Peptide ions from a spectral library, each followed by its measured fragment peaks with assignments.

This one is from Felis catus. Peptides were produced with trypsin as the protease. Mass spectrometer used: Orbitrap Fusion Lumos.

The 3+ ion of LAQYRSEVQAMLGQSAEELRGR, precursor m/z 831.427
101.071 38 imm Q
104.053 18 imm M
110.071 28
120.529 14
123.648 14
133.483 15
136.833 18
157.133 21 a2
167.471 16
175.119 17 y1
185.128 24 b2
200.103 21 internal AQ
227.660 20
230.171 26
236.192 19
251.166 85 y4(2+)
253.167 20
255.996 21
315.688 29 y5(2+)
327.951 20
357.374 20
376.276 61
410.731 24
442.730 32
451.009 21
459.245 29 y8(2+)
462.405 20
468.311 18
514.759 29 y9-NH3(2+)
529.106 22
551.784 26 y10(2+)
573.798 40 b10(2+)
608.326 46 y11(2+)
700.454 38
709.363 30 y13(2+)
714.923 35
773.398 35 y14(2+)
810.134 50
822.927 42 y15(2+)
825.426 33 p-H2O(3+)
825.755 100 p-NH3(3+)
825.838 30
841.977 22
848.426 47 b7
900.458 26 y8-NH3
930.966 60 y17(2+)
947.492 42 b8
1000.504 36 y18-NH3(2+)
1042.537 32
1059.527 25
1060.535 34
1075.554 26 b9
1082.032 42 y19-NH3(2+)
1085.533 95 y10-NH3
1137.552 38
1146.582 87 b10
1155.604 33
1168.581 24
1249.631 35 a11
1277.630 50 b11
1447.741 28 b13
Conf.: 99%

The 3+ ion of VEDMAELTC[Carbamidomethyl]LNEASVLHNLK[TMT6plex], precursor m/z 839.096
110.071 18 imm H
199.180 10
201.087 9 internal AE
201.123 25 a2
229.118 30 b2
230.077 7
230.170 52 tag ion
245.077 12 internal ED
246.127 9
247.075 12 internal DM
262.086 10 internal TC[Carbamidomethyl]
318.112 18 internal DMA
328.078 7
332.127 12 internal MAE
344.146 61 b3
345.104 10
357.159 8
357.181 7
358.106 9 internal EDM-H2O
370.161 7
370.734 12 y4(2+)
376.116 11 internal EDM
376.276 100 y1
386.261 12
437.285 9
447.155 14 internal EDMA
465.283 12
471.350 10 y2-H2O
489.360 90 y2
555.848 12 y8(2+)
596.792 7
597.291 17
602.445 52
603.403 43 y3
657.853 7
675.270 7 b6
677.388 16 y10(2+)
715.381 8
733.485 60
733.933 13 y11(2+)
740.461 73 y4
755.910 7
805.434 7 y12-NH3(2+)
813.947 20 y12(2+)
814.521 8
815.522 12
851.491 8
853.546 57 y5
855.461 8 y13-H2O(2+)
864.470 30 y13(2+)
921.016 8 y14(2+)
952.615 12 y6
995.506 7
1039.647 44 y7
1109.544 14
1110.540 17
1110.684 25 y8
1180.184 28
1193.578 12
1210.582 8
1239.726 10 y9
1314.700 13
1353.762 16 y10
1354.747 7
Conf.: 99%